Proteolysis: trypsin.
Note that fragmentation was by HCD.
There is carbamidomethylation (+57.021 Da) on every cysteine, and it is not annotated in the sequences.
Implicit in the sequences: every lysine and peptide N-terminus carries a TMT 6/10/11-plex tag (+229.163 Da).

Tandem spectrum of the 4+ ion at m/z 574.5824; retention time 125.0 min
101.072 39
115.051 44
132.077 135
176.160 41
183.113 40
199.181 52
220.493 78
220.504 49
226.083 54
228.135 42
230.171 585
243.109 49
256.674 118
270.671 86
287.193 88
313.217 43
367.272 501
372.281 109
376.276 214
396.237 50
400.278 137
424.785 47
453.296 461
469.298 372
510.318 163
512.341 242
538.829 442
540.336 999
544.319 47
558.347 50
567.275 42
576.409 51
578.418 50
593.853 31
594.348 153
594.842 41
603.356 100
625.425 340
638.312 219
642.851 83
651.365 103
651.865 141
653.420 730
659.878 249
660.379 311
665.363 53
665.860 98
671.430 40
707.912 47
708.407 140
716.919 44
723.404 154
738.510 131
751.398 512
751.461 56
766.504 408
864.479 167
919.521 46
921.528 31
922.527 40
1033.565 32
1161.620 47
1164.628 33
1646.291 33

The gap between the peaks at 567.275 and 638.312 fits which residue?
The observed gap, 71.037, agrees with the residue mass of alanine (A), 71.037.

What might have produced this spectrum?
GIS(ph)ALLLNQGNGDKK
Reliability: confident, 99%

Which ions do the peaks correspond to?
376.276 y1 | 367.272 y2(2+) | 424.785 y3(2+) | 453.296 y4(2+) | 510.318 y5(2+) | 538.829 y6(2+) | 659.878 y8(2+) | 287.193 b1 | 400.278 b2 | 567.275 b3 | 638.312 b4 | 751.398 b5 | 864.479 b6 | 593.853 y7-18(2+) | 594.348 y7-17(2+) | 651.365 y8-17(2+) | 707.912 y9-17(2+) | 469.298 b3-98 | 540.336 b4-98 | 653.420 b5-98 | 766.504 b6-98 | 372.281 a2 | 723.404 a5 | 228.135 internal LN | 243.109 internal NQ | 101.072 immonium Q | 230.171 tag ion | 651.865 y8-17(2+) M+1 | 660.379 y8(2+) M+1

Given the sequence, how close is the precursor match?
Theoretical m/z 574.5815; mass error +1.6 ppm.